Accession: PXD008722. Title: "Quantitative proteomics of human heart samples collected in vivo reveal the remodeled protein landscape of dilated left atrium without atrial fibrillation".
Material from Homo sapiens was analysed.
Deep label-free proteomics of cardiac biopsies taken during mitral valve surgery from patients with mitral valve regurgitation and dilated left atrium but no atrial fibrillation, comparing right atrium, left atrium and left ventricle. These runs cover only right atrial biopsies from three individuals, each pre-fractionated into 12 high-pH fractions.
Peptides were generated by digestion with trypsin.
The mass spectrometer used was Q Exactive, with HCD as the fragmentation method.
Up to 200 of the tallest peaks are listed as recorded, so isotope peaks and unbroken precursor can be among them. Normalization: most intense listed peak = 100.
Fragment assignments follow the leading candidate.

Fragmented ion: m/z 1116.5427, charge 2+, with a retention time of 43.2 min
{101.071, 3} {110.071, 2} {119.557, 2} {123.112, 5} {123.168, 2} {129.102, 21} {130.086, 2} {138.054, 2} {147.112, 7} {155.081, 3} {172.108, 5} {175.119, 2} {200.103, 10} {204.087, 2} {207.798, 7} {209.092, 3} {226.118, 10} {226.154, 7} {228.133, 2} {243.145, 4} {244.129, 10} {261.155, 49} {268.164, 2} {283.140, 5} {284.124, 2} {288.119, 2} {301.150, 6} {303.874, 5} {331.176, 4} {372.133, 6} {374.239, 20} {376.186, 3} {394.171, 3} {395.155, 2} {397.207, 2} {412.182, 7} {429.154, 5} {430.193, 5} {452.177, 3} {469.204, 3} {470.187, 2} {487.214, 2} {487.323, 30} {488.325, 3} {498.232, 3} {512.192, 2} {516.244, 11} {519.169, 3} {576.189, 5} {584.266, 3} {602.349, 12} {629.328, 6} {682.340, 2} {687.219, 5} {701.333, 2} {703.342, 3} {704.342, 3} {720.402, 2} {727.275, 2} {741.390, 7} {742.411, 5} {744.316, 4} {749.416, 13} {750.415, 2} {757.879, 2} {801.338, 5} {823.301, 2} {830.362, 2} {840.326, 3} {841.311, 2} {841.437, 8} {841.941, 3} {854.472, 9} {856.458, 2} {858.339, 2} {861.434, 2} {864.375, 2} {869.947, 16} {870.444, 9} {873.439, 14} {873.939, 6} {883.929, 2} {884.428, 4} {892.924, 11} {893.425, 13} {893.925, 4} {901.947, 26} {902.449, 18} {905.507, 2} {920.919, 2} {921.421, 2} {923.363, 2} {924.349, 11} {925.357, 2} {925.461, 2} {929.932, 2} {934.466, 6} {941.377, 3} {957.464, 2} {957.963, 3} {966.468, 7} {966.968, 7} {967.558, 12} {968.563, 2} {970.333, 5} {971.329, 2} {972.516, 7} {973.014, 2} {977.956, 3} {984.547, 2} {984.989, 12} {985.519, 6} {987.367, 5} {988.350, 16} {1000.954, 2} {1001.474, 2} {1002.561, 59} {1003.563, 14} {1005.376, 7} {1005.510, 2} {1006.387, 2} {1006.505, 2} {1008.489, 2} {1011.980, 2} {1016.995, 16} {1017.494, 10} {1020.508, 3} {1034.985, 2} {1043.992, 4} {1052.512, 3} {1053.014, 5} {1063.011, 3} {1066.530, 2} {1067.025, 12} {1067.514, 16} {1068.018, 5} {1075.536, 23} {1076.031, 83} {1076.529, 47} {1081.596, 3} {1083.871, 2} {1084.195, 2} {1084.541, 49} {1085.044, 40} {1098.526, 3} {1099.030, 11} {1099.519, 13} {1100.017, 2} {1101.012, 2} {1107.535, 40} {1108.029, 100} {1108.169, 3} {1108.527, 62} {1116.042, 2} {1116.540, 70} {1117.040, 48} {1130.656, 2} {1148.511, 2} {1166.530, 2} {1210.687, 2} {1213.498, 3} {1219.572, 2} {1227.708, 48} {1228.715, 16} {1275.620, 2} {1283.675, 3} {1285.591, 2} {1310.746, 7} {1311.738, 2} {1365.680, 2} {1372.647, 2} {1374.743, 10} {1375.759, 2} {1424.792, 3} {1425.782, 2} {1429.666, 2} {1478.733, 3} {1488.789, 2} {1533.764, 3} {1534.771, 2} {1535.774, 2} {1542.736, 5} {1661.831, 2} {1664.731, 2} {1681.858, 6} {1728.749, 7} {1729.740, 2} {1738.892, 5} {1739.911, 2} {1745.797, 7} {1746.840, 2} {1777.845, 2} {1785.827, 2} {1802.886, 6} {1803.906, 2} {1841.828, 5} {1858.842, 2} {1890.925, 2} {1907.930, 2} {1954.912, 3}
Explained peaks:
m/z 101.07: a1
m/z 129.10: y1-H2O
m/z 130.09: y1-NH3
m/z 147.11: y1
m/z 155.08: GP internal
m/z 172.11: a2
m/z 200.10: b2
m/z 226.15: PK internal
m/z 228.13: IN internal
m/z 243.15: y2-H2O
m/z 244.13: y2-NH3
m/z 261.16: y2
m/z 283.14: b3-H2O
m/z 284.12: b3-NH3
m/z 288.12: TEG internal
m/z 301.15: b3
m/z 372.13: PC(+57.02)N internal
m/z 374.24: y3
m/z 376.19: FDL internal
m/z 412.18: b4-H2O
m/z 429.15: GPC(+57.02)N internal
m/z 430.19: b4
m/z 469.20: b5-H2O
m/z 470.19: b5-NH3
m/z 487.21: b5
m/z 487.32: y4
m/z 488.33: y4 M+1
m/z 516.24: PGVFD internal
m/z 519.17: PC(+57.02)NM(+15.99) internal
m/z 584.27: b6
m/z 602.35: y5
m/z 629.33: PGVFDL internal
m/z 727.28: b7-NH3
m/z 744.32: PC(+57.02)NM(+15.99)PK internal
m/z 749.42: y6
m/z 750.42: y6 M+1
m/z 840.33: b8-H2O
m/z 841.31: b8-NH3
m/z 841.44: y15-CH4SO^2+
m/z 841.94: y15-CH4SO^2+ M+1
m/z 858.34: b8
m/z 864.38: b16-H2O^2+
m/z 869.95: y16-CH4SO^2+
m/z 870.44: y16-CH4SO^2+ M+1
m/z 873.44: y15^2+
m/z 873.94: y15^2+ M+1
m/z 901.95: y16^2+
m/z 902.45: y16^2+ M+1
m/z 905.51: y8
m/z 920.92: b17-H2O^2+
m/z 921.42: b17-H2O^2+ M+1
m/z 929.93: b17^2+
m/z 934.47: y17-CH4SO^2+
m/z 941.38: b9-CH4SO
m/z 957.46: y17-H2O^2+
m/z 957.96: y17-NH3^2+
m/z 966.47: y17^2+
m/z 966.97: y17^2+ M+1
m/z 977.96: b18-NH3^2+
m/z 984.55: y9-H2O
m/z 984.99: y18-CH4SO^2+
m/z 987.37: b9-H2O
m/z 988.35: b9-NH3
m/z 1002.56: y9
m/z 1003.56: y9 M+1
m/z 1005.38: b9
m/z 1006.39: b9 M+1
m/z 1008.49: y18-NH3^2+
m/z 1017.00: y18^2+
m/z 1017.49: y18^2+ M+1
m/z 1020.51: y19-CH4SO^2+
m/z 1043.99: y19-NH3^2+
m/z 1052.51: y19^2+
m/z 1053.01: y19^2+ M+1
m/z 1084.54: prec-CH4SO^2+
m/z 1085.04: prec-CH4SO^2+ M+1
m/z 1107.54: prec-H2O^2+
m/z 1108.03: prec-NH3^2+
m/z 1108.53: prec-NH3^2+ M+1
m/z 1116.54: prec^2+
m/z 1117.04: prec^2+ M+1
m/z 1130.66: y10
m/z 1166.53: b11-CH4SO
m/z 1210.69: y11-NH3
m/z 1213.50: b11-NH3
m/z 1227.71: y11
m/z 1228.72: y11 M+1
m/z 1310.75: y12-CH4SO
m/z 1311.74: y12-CH4SO M+1
m/z 1374.74: y12
m/z 1424.79: y13-CH4SO
m/z 1488.79: y13
m/z 1738.89: y16-CH4SO
m/z 1802.89: y16
m/z 1841.83: b17-NH3
m/z 1858.84: b17
m/z 1907.93: b18-CH4SO
m/z 1954.91: b18-NH3
ID: QATEGPC(+57.02)NM(+15.99)PKPGVFDLINK
Estimated confidence: secure
Modified residues: carbamidomethylation on C7 and oxidation on M9 | Monoisotopic mass: 2231.0715 Da | Share of listed intensity explained: 68% | Source protein: Enoyl-CoA delta isomerase 2 (ECI2, O75521) | Organism: Homo sapiens | Order not fixed by the main ion series: G13-V14